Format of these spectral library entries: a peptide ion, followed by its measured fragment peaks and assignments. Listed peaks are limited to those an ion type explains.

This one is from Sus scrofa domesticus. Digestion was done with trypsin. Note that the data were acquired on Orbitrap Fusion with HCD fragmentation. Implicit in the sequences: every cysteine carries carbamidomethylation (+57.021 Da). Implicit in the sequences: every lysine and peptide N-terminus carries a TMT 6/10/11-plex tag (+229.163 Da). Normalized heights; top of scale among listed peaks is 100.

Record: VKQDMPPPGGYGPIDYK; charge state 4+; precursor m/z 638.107
136.075 69 Y immonium
230.170 97 intact tag
376.275 100 y1
465.295 80 b4++
530.815 61 b5++
539.339 51 y2
579.341 53 b6++
627.865 16 b7++
654.365 59 y3
767.448 21 y4
929.581 22 b4
1060.621 22 b5
Chance of being right: 0.99

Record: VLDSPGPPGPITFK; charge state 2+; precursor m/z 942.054
155.081 6 int. PG
230.170 83 intact tag
252.134 4 int. PGP
301.243 26 a1
329.238 40 b1
376.275 38 y1
442.322 20 b2
462.270 5 int. PPGPI
523.344 18 y2
543.331 22 y8++
557.349 100 b3
616.387 8 a4
620.368 5 y10++
624.391 25 y3
626.371 7 b4-H2O
644.381 41 b4
741.434 4 b5
798.455 23 b6
834.528 18 y5
891.549 11 y6
895.508 5 b7
933.050 6 parent-H2O++
988.601 22 y7
1049.581 6 b9
1085.653 29 y8
1142.673 12 y9
1239.727 18 y10
1326.757 8 y11
Chance of being right: 0.99

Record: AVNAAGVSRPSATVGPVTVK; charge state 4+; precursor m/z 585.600
155.081 13 int. GP
169.133 29 int. PV-CO
197.128 7 int. PV
230.170 46 intact tag
273.212 9 a1
301.207 22 b1
376.276 92 y1
400.276 10 b2
475.344 51 y2
514.319 17 b3
528.311 10 b9++
576.392 96 y3
655.873 12 b12++
675.460 20 y4
697.390 29 b13-H2O++
706.396 66 b13++
713.413 14 b6
755.930 25 b14++
772.513 9 y5
784.441 100 b15++
924.019 6 b18-H2O++
Chance of being right: 0.99

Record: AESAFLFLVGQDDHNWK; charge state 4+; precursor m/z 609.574
110.071 12 H immonium
120.081 100 F immonium
159.091 5 W immonium
230.170 23 intact tag
233.165 18 int. FL-CO
253.093 5 int. DH
261.159 11 int. FL
376.275 49 y1
407.232 10 y4++
430.249 8 b2
517.282 16 b3
560.323 11 a4
562.355 31 y2
570.309 5 b4-H2O
577.778 5 y7-NH3++
588.319 60 b4
606.288 7 y8-NH3++
614.798 30 y8++
655.823 5 y9-NH3++
659.371 5 y3-NH3
664.333 21 y9++
676.397 30 y3
707.392 15 a5
720.875 6 y10++
735.387 86 b5
813.455 10 y4
820.475 6 a6
848.471 52 b6
928.483 5 y5
995.538 16 b7
1043.509 5 y6
Chance of being right: 0.99

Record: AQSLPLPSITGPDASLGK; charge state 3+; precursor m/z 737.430
167.081 9 int. PS-H2O
185.092 14 int. PS
213.087 12 int. PD
230.170 53 intact tag
256.129 8 int. TGP
376.275 100 y1
433.297 36 y2
516.297 17 b3
546.381 16 y3
601.386 8 a4
629.381 44 b4
633.412 21 y4
704.450 12 y5
726.433 9 b5
839.517 37 b6
916.528 15 y7
973.549 11 y8
1074.596 8 y9
Chance of being right: 0.99